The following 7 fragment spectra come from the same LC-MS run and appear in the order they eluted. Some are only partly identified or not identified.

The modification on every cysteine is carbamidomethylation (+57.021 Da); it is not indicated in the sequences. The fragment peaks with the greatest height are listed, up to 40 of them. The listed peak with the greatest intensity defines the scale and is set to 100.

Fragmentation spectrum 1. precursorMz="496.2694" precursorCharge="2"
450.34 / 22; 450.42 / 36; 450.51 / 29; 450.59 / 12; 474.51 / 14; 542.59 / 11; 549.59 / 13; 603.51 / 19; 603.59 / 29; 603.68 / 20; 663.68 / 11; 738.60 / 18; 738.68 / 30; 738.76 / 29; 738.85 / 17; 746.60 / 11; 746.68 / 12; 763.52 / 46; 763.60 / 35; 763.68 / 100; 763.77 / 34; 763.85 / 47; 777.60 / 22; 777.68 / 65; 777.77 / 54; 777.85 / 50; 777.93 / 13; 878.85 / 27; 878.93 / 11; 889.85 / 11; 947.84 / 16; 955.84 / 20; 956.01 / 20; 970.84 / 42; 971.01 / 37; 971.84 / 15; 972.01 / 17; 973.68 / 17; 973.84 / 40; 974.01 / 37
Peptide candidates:
1) ITNNVQFR (0.90)
Modifications: none; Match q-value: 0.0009
Annotated peaks:
450.42 → y3
542.59 → b5
549.59 → y4
663.68 → y5
777.68 → y6
878.85 → y7

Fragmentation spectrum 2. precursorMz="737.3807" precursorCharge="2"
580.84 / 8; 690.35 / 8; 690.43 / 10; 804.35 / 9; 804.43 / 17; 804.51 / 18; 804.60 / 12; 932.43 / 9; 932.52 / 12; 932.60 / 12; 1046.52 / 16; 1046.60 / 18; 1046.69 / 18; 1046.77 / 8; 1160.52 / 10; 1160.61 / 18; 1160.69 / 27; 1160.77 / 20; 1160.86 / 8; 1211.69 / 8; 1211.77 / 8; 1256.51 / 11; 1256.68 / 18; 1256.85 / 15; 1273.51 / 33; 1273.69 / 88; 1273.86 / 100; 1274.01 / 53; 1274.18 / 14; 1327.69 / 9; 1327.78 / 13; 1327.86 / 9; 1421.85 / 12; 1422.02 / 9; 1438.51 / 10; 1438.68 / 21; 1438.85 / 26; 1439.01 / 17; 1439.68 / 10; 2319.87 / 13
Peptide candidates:
1) SILNNQNSDLEVK (0.99)
Modifications: none; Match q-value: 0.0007
Annotated peaks:
580.84 → y10++
690.43 → y6
804.51 → y7
932.60 → y8
1046.69 → y9
1160.69 → y10
1211.69 → b11-NH3
1256.68 → y11-NH3
1273.86 → y11
1327.78 → b12

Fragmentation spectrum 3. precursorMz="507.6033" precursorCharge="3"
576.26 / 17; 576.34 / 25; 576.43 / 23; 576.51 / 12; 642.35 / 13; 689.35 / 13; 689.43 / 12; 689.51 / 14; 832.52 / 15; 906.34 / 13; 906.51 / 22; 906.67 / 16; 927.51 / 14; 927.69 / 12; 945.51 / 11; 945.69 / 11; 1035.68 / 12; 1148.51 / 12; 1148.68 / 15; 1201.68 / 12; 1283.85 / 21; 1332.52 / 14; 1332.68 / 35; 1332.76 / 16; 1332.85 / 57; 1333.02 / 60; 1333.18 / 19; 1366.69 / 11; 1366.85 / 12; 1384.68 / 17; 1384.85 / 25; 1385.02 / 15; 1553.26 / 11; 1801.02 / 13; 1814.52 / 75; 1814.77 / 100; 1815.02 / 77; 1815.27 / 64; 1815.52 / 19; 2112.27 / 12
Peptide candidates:
1) STPYAAQLISEAAAK (0.60)
Annotated peaks:
576.34 → y6
689.51 → y7
832.52 → b8
927.51 → b9-H2O
945.51 → b9
1332.85 → y13

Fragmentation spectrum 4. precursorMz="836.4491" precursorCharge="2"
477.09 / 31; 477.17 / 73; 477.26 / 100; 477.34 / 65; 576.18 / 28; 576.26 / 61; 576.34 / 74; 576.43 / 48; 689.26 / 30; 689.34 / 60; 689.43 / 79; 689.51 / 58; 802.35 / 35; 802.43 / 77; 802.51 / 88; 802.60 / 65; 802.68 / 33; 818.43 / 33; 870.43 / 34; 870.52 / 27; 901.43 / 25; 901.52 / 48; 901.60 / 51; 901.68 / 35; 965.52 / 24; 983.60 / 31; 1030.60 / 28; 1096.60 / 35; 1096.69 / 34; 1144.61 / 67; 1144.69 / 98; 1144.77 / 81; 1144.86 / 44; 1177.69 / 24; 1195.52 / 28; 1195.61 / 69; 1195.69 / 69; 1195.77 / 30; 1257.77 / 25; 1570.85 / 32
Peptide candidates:
1) TPSEINEVLLVGGSTR (0.99)
Modifications: none; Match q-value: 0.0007
Annotated peaks:
477.26 → y5
576.34 → y6
689.43 → y7
802.51 → y8
870.43 → b8
901.60 → y9
965.52 → b9-H2O
983.60 → b9
1030.60 → y10
1096.60 → b10
1144.69 → y11
1177.69 → b11-H2O
1195.69 → b11
1257.77 → y12
1570.85 → y15

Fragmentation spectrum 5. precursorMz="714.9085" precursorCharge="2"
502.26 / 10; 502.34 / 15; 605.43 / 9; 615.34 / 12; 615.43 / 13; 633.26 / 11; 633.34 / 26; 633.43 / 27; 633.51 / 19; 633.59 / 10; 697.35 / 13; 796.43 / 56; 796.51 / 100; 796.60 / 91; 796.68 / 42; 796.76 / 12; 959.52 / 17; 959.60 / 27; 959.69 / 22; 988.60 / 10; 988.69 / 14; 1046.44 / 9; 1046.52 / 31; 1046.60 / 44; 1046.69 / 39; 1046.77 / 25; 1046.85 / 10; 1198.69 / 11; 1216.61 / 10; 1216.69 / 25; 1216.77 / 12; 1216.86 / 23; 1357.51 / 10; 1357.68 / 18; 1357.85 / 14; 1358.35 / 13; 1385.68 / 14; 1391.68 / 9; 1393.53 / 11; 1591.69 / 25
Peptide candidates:
1) VLGLSYPGGPILDK (0.90)
Modifications: none; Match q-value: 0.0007
Annotated peaks:
605.43 → a6
615.43 → b6-H2O
633.43 → b6
796.51 → y8
959.60 → y9
1046.60 → y10
1198.69 → y12-H2O
1216.69 → y12

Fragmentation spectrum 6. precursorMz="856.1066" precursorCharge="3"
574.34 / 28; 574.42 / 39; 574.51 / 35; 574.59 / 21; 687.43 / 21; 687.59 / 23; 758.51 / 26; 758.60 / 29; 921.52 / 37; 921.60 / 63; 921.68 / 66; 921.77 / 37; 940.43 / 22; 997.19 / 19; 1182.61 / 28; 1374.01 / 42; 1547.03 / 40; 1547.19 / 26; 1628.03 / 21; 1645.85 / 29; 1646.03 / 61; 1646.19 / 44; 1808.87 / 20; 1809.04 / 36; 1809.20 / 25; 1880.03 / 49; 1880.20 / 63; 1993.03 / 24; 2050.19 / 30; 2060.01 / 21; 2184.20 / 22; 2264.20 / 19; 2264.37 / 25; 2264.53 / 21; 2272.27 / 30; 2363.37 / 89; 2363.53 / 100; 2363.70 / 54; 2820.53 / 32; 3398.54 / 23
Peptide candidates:
1) AIVVNEYQETNLDGVYAIGDVVGK (0.90)
Modifications: none; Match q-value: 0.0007
Annotated peaks:
574.42 → y6
687.59 → y7
758.60 → y8
921.68 → y9
940.43 → b17++
997.19 → b18++
1547.03 → b14
1628.03 → b15-H2O
1646.03 → b15
1809.04 → b16
1880.20 → b17
1993.03 → b18
2050.19 → b19
2184.20 → y20
2264.37 → b21
2363.53 → b22

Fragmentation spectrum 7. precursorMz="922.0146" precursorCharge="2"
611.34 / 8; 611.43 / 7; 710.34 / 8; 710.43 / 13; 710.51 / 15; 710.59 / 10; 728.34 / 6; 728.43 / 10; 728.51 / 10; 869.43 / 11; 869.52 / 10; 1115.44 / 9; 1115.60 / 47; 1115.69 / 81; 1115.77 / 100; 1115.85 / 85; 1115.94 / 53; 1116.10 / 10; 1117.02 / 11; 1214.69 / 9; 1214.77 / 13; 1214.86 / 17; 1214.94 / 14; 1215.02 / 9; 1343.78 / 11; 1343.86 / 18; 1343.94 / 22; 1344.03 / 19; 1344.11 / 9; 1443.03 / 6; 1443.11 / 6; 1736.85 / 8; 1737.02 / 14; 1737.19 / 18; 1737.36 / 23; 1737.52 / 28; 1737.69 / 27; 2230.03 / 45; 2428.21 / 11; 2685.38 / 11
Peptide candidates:
1) EIGTVEVPQEAFVAILK (0.90)
Modifications: none; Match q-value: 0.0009
Annotated peaks:
611.34 → b6-H2O
710.51 → b7-H2O
728.43 → b7
1115.77 → y10
1214.86 → y11
1343.94 → y12
1443.11 → y13

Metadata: The study's record names Mycoplasmoides genitalium G37 and Mycoplasma mycoides subsp. capri str. GM12. The study tests whether the surface protein hexosylation system, which uses hexoses cleaved from exogenous oligosaccharides, is conserved in minimal-genome mycoplasmas, including the synthetic minimal bacterium JCVI-Syn3A. Membrane-enriched proteins were digested and analysed by LC-MS/MS to find hexosylated peptides and sites. Experimental condition: strain: JCVI-Syn3A; material: membrane-enriched cell fraction; genotype: synthetic minimal genome; medium: SP4 medium with 3 mg/mL maltose; time: stationary phase; extract: trypsin/Lys-C digest, C18 cleanup. Protease: trypsin. Acquisition was done on LTQ Orbitrap Velos Pro. Fragment tolerance: 0.5 m/z.